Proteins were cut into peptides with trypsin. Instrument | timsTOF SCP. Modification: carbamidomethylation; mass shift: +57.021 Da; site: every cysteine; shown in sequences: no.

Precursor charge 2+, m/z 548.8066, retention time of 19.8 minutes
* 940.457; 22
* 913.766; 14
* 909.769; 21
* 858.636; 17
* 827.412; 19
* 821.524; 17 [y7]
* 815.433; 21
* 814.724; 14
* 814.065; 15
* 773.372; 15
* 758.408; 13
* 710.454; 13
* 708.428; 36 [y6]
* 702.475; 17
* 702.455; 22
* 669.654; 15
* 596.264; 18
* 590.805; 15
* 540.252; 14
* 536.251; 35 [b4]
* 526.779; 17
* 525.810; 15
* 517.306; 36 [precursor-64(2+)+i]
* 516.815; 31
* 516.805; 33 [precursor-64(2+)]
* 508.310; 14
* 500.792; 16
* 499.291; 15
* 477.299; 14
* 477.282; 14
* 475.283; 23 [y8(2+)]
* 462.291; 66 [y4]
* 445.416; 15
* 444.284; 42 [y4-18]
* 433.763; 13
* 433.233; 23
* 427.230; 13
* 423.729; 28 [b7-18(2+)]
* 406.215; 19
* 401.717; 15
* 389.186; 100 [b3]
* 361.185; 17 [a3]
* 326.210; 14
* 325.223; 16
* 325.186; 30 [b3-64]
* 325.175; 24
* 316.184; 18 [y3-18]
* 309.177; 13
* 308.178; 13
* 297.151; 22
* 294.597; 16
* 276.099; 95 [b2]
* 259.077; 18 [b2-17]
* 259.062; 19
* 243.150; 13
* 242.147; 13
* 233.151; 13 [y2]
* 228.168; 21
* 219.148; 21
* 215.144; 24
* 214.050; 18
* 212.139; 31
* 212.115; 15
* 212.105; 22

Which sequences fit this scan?
M[+15.9949]QIFVKTLT
How sure: confident, 99%
Lower-ranked matches: none close

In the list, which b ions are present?
b2, b3 and b4.

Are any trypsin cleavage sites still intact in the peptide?
Missed cleavage count: 1; located after K6.